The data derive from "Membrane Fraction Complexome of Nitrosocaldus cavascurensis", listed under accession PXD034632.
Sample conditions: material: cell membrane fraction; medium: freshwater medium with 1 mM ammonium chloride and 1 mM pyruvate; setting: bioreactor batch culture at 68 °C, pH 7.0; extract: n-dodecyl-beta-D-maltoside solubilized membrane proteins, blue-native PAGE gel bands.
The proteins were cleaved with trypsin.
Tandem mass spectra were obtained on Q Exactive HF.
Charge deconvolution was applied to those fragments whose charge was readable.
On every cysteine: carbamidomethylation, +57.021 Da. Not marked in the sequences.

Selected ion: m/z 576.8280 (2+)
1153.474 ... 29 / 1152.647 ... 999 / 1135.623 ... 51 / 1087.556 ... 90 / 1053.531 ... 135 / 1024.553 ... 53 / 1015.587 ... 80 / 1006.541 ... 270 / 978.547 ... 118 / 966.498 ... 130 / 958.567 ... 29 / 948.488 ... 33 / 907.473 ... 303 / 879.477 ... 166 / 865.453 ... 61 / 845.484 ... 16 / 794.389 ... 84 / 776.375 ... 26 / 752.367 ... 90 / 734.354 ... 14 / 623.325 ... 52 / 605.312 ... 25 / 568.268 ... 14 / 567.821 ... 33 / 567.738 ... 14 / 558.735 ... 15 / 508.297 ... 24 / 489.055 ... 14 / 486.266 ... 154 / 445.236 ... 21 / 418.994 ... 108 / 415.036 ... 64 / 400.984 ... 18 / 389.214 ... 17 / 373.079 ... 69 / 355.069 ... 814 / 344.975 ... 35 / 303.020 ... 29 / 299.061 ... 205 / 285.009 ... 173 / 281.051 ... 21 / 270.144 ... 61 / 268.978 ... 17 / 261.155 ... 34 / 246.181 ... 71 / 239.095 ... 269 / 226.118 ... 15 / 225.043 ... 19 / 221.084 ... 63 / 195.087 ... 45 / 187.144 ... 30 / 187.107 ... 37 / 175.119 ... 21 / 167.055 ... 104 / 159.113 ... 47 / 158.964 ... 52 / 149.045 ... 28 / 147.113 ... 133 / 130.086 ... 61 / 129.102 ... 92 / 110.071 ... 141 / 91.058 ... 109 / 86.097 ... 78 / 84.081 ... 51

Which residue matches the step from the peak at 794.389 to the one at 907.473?
Peak-to-peak difference 113.084; matches leucine or isoleucine (L/I), residue mass 113.084.

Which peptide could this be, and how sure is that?
HGLGRGESIVK
Chance of being right: 99%

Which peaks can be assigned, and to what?
- 84.081: imm K-NH3
- 86.097: imm L/I
- 110.071: imm H
- 129.102: y1-H2O
- 130.086: y1-NH3
- 147.113: y1
- 195.087: b2
- 246.181: y2
- 445.236: b9-H2O++
- 508.297: y10++
- 567.821: precursor-H2O++
- 776.375: b8-H2O
- 794.389: b8
- 845.484: y8
- 879.477: a9
- 907.473: b9
- 958.567: y9
- 978.547: a10
- 1006.541: b10
- 1015.587: y10
- 1152.647: precursor

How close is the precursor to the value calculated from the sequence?
+0.3 ppm, based on a calculated m/z of 576.8278.